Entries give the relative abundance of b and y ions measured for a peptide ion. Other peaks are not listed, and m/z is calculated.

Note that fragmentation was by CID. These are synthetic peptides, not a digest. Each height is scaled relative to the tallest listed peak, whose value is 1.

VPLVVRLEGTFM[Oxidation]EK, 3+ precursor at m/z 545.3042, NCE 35
197.128:0.05 [b2]
310.213:0.05 [b3]
409.281:0.03 [b4]
453.792:0.03 [b8++]
613.316:0.32 [y10++]
662.850:0.41 [y11++]
719.392:1.00 [y12++]
728.328:0.03 [y6]
767.919:0.46 [y13++]

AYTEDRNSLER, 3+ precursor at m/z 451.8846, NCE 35
235.108:0.11 [b2]
304.162:0.02 [y2]
336.155:0.02 [b3]
387.714:0.03 [y6++]
417.246:0.03 [y3]
445.228:0.04 [y7++]
469.204:0.01 [b8++]
509.749:0.11 [y8++]
560.273:1.00 [y9++]
641.805:0.02 [y10++]

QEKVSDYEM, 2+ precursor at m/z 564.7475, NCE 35
279.101:0.14 [y2]
425.701:0.09 [b7++]
442.164:0.14 [y3]
485.272:0.05 [b4]
490.222:1.00 [b8++]
500.718:0.23 [y8++]
557.191:0.36 [y4]
572.304:0.09 [b5]
644.223:0.09 [y5]
850.394:0.14 [b7]
871.387:0.09 [y7]
979.437:0.18 [b8]

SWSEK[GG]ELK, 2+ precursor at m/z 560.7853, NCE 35
260.197:0.09 [y2]
274.119:0.36 [b2]
361.151:0.03 [b3]
366.669:0.01 [b5++]
389.239:0.05 [y3]
424.230:0.04 [y6++]
487.733:0.02 [b7++]
490.193:0.03 [b4]
517.269:0.10 [y7++]
631.377:0.14 [y4]
732.331:0.04 [b5]
760.420:0.12 [y5]
847.452:1.00 [y6]
861.374:0.11 [b6]
974.458:0.17 [b7]

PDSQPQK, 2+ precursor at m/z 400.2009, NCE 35
147.113:0.12 [y1]
213.087:0.37 [b2]
275.171:0.02 [y2]
300.119:0.08 [b3]
372.224:0.50 [y3]
428.178:0.26 [b4]
500.283:0.03 [y4]
525.230:0.03 [b5]
587.315:1.00 [y5]
653.289:0.15 [b6]
702.342:0.59 [y6]

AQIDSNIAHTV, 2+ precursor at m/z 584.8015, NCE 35
200.103:0.43 [b2]
219.134:0.02 [y2]
313.187:0.20 [b3]
356.193:0.20 [y3]
427.230:0.32 [y4]
428.214:0.12 [b4]
475.738:0.08 [b9++]
485.254:0.12 [y9++]
515.246:0.08 [b5]
526.262:0.38 [b10++]
540.314:0.22 [y5]
549.283:0.65 [y10++]
629.289:0.05 [b6]
654.357:0.08 [y6]
741.389:0.22 [y7]
742.373:0.25 [b7]
813.410:0.10 [b8]
856.416:0.83 [y8]
950.469:0.08 [b9]
969.500:1.00 [y9]

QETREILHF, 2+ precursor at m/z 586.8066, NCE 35
166.086:0.01 [y1]
258.108:0.01 [b2]
265.160:0.03 [y4++]
303.145:0.27 [y2]
322.654:0.02 [b5++]
379.196:0.01 [b6++]
416.229:0.09 [y3]
435.738:0.02 [b7++]
458.256:0.18 [y7++]
504.267:1.00 [b8++]
515.257:0.04 [b4]
522.777:0.04 [y8++]
529.313:0.06 [y4]
644.300:0.05 [b5]
658.356:0.02 [y5]
757.384:0.16 [b6]
814.457:0.01 [y6]
870.468:0.77 [b7]
915.505:0.07 [y7]
1007.527:0.03 [b8]

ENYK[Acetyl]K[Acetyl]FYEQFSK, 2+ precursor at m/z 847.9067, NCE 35
381.213:0.13 [y3]
407.156:0.02 [b3]
509.272:0.18 [y4]
559.779:0.35 [y8++]
577.262:0.07 [b4]
638.314:0.38 [y5]
644.832:0.20 [y9++]
726.364:0.28 [y10++]
731.338:0.02 [b10++]
747.367:0.14 [b5]
783.385:0.05 [y11++]
801.378:0.65 [y6]
894.436:0.09 [b6]
948.446:1.00 [y7]
1057.499:0.08 [b7]
1118.552:0.71 [y8]
1186.542:0.07 [b8]
1288.657:0.12 [y9]
1314.600:0.06 [b9]
1451.721:0.04 [y10]
1461.668:0.07 [b10]
1548.701:0.04 [b11]

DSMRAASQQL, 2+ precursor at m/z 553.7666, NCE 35
260.160:0.10 [y2]
388.219:0.05 [y3]
424.190:0.06 [b8++]
452.737:0.02 [y8++]
475.251:0.22 [y4]
488.219:1.00 [b9++]
490.208:0.06 [b4]
546.288:0.10 [y5]
561.245:0.04 [b5]
617.325:0.02 [y6]
632.282:0.37 [b6]
719.314:0.12 [b7]
773.426:0.02 [y7]
847.373:0.31 [b8]
975.431:0.01 [b9]

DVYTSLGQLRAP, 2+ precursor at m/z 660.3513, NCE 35
187.108:0.05 [y2]
215.103:0.03 [b2]
343.209:0.30 [y3]
378.166:0.05 [b3]
456.293:0.37 [y4]
479.214:0.10 [b4]
553.304:0.23 [y10++]
566.246:0.06 [b5]
567.301:0.46 [b10++]
584.352:0.17 [y5]
602.838:1.00 [y11++]
641.373:0.68 [y6]
679.330:0.16 [b6]
736.351:0.08 [b7]
754.457:0.13 [y7]
841.489:0.16 [y8]
864.410:0.23 [b8]
942.537:0.18 [y9]
977.494:0.28 [b9]
1105.600:0.03 [y10]
1133.595:0.81 [b10]
1204.668:0.65 [y11]